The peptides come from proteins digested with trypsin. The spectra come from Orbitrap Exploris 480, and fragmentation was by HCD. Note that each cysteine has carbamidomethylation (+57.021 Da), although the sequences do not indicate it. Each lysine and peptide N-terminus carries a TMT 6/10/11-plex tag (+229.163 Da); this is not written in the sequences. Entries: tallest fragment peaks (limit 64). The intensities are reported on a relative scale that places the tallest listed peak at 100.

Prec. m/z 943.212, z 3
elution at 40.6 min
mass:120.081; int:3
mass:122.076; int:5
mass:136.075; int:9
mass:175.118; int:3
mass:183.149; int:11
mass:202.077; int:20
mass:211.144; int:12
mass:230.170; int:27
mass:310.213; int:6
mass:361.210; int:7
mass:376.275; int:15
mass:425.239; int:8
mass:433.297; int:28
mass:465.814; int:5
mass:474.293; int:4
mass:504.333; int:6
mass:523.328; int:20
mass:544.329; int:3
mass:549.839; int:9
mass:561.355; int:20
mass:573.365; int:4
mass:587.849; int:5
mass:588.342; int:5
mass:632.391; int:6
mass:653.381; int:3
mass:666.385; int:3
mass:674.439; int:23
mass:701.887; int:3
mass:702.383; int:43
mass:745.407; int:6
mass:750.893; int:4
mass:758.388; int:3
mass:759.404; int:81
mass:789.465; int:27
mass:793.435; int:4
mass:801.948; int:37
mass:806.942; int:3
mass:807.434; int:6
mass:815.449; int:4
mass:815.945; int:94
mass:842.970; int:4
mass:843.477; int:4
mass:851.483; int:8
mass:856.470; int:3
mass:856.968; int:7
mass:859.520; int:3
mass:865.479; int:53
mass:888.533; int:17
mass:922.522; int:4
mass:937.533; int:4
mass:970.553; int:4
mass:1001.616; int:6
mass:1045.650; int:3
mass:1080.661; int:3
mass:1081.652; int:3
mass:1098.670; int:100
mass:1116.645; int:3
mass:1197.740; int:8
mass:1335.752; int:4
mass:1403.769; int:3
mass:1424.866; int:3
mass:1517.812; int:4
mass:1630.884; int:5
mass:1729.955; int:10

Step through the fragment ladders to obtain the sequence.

The precursor ion (m/z 943.212, charge 3+) has a neutral mass of 2826.614 Da.

In the y series, reading runs from the C-terminus and begins at water plus a proton (19.018):
y1 376.275: +357.257 = K(+229.16)
y2 433.297: +57.022 = G
y3 561.355: +128.058 = Q
y4 674.439: +113.084 = L/I
y5 789.465: +115.026 = D
y6 888.533: +99.068 = V
y7 1001.616: +113.083 = L/I
y8 1098.670: +97.054 = P
y9 1197.740: +99.070 = V
y11 1424.866: +227.126 = a mass that would fit A + R, or L/I + N, or Q + V
From: last y ion; to: whole peptide (MH+); difference: 1402.76 = an open gap

Reading the b ions from the N-terminus, with a proton (1.007) as the start:
b1 361.210: +360.203 = M with the terminal +229.16
b2 474.293: +113.083 = L/I
b3 573.365: +99.072 = V
b5 1045.650: +472.285 = a mass that would fit D + K(+229.16)
b 1403.769: +358.119 = an open gap
b 1517.812: +114.043 = N
b 1630.884: +113.072 = L/I
b 1729.955: +99.071 = V

The steps fix MLV[472.285 Da][358.119 Da]NLVPLVDLQGK, where a mass stands for residues that they leave open. I and L are not distinguished.

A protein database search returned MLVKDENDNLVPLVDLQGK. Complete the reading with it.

Gap 472.285 -> K[TMT6plex]D (472.285)
Gap 358.119 -> END (358.112)
Calculated mass 2826.613 Da; observed 2826.614 Da.

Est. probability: 99%
Matched peaks: 183.149 is internal PL-CO; 211.144 is internal PL; 230.170 is intact tag; 310.213 is internal LVP; 361.210 is b1+; 376.275 is y1+; 425.239 is internal PLVD; 433.297 is y2+; 465.814 is b4++; 474.293 is b2+; 523.328 is b5++; 544.329 is y3-NH3+; 549.839 is y8++; 561.355 is y3+; 573.365 is b3+; 587.849 is b6++; 666.385 is internal PLVDLQ; 674.439 is y4+; 702.383 is b8++; 750.893 is b9-NH3++; 759.404 is b9++; 789.465 is y5+; 806.942 is b10-H2O++; 807.434 is b10-NH3++; 815.945 is b10++; 856.470 is b11-H2O++; 856.968 is b11-NH3++; 865.479 is b11++; 888.533 is y6+; 937.533 is p-NH3+++; 970.553 is b13++; 1001.616 is y7+; 1045.650 is b5+; 1080.661 is y8-H2O+; 1081.652 is y8-NH3+; 1098.670 is y8+; 1197.740 is y9+; 1403.769 is b8+; 1424.866 is y11+; 1517.812 is b9+; 1630.884 is b10+; 1729.955 is b11+